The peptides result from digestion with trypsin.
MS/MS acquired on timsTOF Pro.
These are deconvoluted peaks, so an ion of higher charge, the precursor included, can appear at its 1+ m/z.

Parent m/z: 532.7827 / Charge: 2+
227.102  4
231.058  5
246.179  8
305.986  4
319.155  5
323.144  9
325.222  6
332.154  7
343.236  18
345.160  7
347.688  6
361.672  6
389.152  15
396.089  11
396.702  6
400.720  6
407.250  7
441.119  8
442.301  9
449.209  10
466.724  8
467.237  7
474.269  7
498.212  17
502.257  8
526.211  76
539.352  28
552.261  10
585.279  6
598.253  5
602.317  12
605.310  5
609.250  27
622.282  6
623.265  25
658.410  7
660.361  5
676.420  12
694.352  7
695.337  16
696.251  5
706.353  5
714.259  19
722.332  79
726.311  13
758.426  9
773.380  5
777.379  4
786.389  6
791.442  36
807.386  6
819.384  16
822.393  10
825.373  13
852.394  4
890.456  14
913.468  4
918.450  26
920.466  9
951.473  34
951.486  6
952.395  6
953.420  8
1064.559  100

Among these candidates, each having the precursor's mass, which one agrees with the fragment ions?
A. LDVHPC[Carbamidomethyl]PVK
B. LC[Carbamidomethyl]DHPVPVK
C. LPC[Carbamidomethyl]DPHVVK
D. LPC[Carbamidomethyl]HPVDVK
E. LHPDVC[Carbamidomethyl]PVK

Option: B; peptide: LC[Carbamidomethyl]DHPVPVK.

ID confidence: 99%
Peak labels: 246.18 = y2, 325.22 = y3-H2O, 343.24 = y3, 361.67 = b6(2+), 389.15 = b3, 442.30 = y4, 467.24 = y8-H2O(2+), 498.21 = a4, 526.21 = b4, 539.35 = y5, 623.27 = b5, 676.42 = y6, 722.33 = b6, 791.44 = y7, 819.38 = b7, 890.46 = a8, 918.45 = b8, 951.47 = y8, 1064.56 = precursor